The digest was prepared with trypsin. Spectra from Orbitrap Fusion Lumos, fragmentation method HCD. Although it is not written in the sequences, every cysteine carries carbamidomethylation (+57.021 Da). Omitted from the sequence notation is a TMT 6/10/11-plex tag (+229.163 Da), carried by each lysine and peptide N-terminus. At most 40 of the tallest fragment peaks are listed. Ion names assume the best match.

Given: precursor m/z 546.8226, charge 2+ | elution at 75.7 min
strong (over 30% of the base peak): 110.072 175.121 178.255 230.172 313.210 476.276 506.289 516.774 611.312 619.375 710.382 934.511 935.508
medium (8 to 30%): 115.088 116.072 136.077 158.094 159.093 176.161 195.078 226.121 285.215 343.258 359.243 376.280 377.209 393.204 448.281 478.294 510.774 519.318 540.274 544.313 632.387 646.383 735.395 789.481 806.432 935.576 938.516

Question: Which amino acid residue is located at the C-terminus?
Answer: Arginine (R)

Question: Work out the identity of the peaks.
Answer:
- 175.121: y(1) +R
- 393.204: b(1) +M(+31.99)
- 506.289: b(2) +I
- 619.375: b(3) +I
- 789.481: b(5) +IG
- 158.094: y(1)-NH3
- 478.294: a(2)
- 230.172: intact tag

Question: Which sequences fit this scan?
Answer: M(+31.99)IIIGER
Confidence in the match: 90%
Alternative assignments: n/a

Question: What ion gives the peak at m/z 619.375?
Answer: m/z 619.375 corresponds to b(3), i.e. the first 3 residues (MII), charge 1+.

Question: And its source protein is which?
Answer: Dihydropteroate synthase DHPS (Dhaf_2792, B8FX97), residues 1 to 7.

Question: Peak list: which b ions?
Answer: b1, b2, b3 and b5.

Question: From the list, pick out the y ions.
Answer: y1.